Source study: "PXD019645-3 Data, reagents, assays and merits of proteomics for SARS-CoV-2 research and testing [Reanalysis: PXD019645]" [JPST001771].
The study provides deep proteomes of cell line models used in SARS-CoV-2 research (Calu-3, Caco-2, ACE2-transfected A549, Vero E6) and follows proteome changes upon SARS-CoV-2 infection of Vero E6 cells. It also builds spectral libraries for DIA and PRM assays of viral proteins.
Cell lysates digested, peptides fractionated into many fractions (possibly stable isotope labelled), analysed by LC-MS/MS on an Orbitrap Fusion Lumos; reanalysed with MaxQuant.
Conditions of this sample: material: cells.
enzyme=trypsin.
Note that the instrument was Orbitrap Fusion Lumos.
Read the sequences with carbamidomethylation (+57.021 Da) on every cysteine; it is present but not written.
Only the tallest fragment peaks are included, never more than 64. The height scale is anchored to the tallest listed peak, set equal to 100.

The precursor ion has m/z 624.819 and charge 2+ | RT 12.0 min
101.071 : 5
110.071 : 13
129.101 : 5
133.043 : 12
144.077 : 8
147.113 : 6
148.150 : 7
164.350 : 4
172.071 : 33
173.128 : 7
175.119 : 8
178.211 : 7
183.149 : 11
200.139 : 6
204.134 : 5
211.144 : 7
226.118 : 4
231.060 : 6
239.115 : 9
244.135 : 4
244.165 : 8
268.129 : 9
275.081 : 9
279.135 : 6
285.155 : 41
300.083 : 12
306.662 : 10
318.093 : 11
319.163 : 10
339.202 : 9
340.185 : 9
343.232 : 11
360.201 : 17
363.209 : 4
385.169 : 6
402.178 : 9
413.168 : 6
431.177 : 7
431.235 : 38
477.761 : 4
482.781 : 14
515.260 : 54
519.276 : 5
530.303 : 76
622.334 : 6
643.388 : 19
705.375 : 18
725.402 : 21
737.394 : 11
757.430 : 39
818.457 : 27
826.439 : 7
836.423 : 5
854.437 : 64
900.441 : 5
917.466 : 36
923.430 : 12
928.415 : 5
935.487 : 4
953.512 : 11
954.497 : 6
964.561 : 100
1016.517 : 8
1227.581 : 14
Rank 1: DDSILSVTVDGK
Assignment confidence: 90%
Theoretical neutral mass: 1247.6245 Da
Explained intensity: 12%
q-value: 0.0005
Neutral mass: 1247.623 Da
Order not fixed by the main ion series: S6-V7, T8-V9
Peak labels:
818.457  y8
705.375  y7
300.083  b3-H2O
318.093  b3
319.163  y3
431.177  b4
413.168  b4-H2O
231.060  b2
147.113  y1
519.276  y5
204.134  y2
129.101  y1-H2O